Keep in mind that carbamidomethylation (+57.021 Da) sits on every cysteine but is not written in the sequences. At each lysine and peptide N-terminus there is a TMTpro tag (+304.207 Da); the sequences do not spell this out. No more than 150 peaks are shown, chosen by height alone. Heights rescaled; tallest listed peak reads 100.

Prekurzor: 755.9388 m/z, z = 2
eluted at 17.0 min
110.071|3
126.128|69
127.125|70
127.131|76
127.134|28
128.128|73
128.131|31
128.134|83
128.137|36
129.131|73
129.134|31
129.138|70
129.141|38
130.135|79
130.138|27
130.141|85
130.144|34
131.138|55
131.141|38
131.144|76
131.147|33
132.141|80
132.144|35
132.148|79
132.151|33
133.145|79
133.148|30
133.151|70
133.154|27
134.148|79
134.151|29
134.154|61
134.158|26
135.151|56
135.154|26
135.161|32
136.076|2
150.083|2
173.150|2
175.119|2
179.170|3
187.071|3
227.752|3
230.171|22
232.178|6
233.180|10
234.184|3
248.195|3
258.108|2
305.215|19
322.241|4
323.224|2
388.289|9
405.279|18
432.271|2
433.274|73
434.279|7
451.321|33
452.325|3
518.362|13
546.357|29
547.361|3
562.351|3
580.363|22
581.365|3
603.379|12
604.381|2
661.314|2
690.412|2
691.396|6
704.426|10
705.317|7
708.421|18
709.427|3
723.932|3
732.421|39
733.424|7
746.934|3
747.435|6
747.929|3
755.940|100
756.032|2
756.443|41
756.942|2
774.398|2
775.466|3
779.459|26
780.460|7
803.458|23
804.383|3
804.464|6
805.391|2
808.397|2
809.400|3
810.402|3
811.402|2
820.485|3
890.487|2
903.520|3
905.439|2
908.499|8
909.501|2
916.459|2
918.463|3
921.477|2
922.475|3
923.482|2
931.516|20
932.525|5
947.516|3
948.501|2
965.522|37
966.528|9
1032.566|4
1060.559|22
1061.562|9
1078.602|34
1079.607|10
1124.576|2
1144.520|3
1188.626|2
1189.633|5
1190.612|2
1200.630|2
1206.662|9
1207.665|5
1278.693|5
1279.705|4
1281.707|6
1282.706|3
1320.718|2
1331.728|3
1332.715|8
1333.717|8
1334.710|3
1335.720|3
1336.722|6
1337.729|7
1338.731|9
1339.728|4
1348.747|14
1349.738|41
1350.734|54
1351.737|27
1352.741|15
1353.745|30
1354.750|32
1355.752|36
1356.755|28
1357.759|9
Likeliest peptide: QIGEAQEK (0.99)
Formula: C53[13C]14H113N13[15N]4O21
Calculated monoisotopic mass: 1509.8648 Da
Mass error: -1.2 ppm
Explained intensity: 83%
Backbone bonds with an ion: 7 of 7
Protein: All trans-polyprenyl-diphosphate synthase PDSS2 (PDSS2, Q86YH6)
Neutral mass: 1509.863 Da
Residues the ladder does not order: none
Assignments: 126.128 [reporter ion], 127.125 [reporter ion], 127.131 [reporter ion], 127.134 [reporter ion], 128.128 [reporter ion], 128.131 [reporter ion], 128.134 [reporter ion], 128.137 [reporter ion], 129.131 [reporter ion], 129.134 [reporter ion], 129.138 [reporter ion], 129.141 [reporter ion], 130.135 [reporter ion], 130.138 [reporter ion], 130.141 [reporter ion], 130.144 [reporter ion], 131.138 [reporter ion], 131.141 [reporter ion], 131.144 [reporter ion], 131.147 [reporter ion], 132.141 [reporter ion], 132.144 [reporter ion], 132.148 [reporter ion], 132.151 [reporter ion], 133.145 [reporter ion], 133.148 [reporter ion], 133.151 [reporter ion], 133.154 [reporter ion], 134.148 [reporter ion], 134.151 [reporter ion], 134.154 [reporter ion], 134.158 [reporter ion], 135.151 [reporter ion], 135.154 [reporter ion], 135.161 [reporter ion], 187.071 [internal GE], 258.108 [internal QE], 305.215 [cleaved tag], 405.279 [a1], 433.274 [b1], 434.279 [b1 iso1], 451.321 [y1], 452.325 [y1 iso1], 518.362 [a2], 546.357 [b2], 547.361 [b2 iso1], 562.351 [y2-H2O], 580.363 [y2], 581.365 [y2 iso1], 603.379 [b3], 604.381 [b3 iso1], 690.412 [y3-H2O], 691.396 [y3-NH3], 704.426 [a4], 708.421 [y3], 709.427 [y3 iso1], 732.421 [b4], 733.424 [b4 iso1], 746.934 [precursor-H2O²⁺], 755.940 [precursor²⁺], 756.443 [precursor²⁺ iso1], 756.942 [precursor²⁺ iso2], 775.466 [a5], 779.459 [y4], 780.460 [y4 iso1], 803.458 [b5], 804.464 [b5 iso1], 890.487 [y5-H2O], 903.520 [a6], 908.499 [y5], 909.501 [y5 iso1], 931.516 [b6], 932.525 [b6 iso1], 947.516 [y6-H2O], 948.501 [y6-NH3], 965.522 [y6], 966.528 [y6 iso1], 1032.566 [a7], 1060.559 [b7], 1061.562 [b7 iso1], 1078.602 [y7], 1079.607 [y7 iso1]

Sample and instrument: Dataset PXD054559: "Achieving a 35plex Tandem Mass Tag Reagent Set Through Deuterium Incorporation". Species: Homo sapiens. Experimental condition: material: cells. Proteins were cut into peptides with trypsin. The technique used to fragment the peptides was HCD.